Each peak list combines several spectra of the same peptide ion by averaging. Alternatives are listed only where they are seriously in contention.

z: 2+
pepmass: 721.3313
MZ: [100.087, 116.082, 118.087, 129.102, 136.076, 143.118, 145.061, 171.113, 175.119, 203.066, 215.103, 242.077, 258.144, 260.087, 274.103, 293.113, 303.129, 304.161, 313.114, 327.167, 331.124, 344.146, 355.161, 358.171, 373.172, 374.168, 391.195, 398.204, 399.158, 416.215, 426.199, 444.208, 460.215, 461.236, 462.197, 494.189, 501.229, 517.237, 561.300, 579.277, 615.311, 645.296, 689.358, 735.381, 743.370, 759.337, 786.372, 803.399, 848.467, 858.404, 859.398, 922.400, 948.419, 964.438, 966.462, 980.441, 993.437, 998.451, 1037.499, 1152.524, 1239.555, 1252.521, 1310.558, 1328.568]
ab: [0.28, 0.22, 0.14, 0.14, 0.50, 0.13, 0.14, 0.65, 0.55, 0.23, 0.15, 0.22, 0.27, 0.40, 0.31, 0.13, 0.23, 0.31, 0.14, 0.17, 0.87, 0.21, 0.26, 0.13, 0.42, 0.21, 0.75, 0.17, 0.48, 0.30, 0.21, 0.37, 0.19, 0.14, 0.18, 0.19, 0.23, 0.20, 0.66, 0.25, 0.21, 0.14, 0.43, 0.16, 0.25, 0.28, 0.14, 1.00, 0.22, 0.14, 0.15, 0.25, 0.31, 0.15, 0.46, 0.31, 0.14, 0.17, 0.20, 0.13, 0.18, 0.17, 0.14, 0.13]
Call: IGSDAY[+31.9898]NQGLSER [confident, 99%]
Chemical formula: C58H92N18O25; Protein match: Outer membrane protein A (ompA, P0A910)
Peak identities:
136.08: Imm-Y
143.12: a2
145.06: GS internal
171.11: b2
175.12: y1
203.07: SD internal
242.08: GSD-H2O internal
258.14: b3
260.09: GSD internal
274.10: SDA internal
304.16: y2
331.12: GSDA internal
355.16: b4-H2O
373.17: b4
374.17: y3-NH3
391.20: y3
416.22: a5
426.20: b5-H2O
444.21: b5
561.30: y5
689.36: y6
786.37: y7-NH3
803.40: y7
980.44: y8-H2O
998.45: y8
1310.56: y12-H2O
1328.57: y12

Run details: The sample comes from Escherichia coli. MS2 fragmentation method: HCD.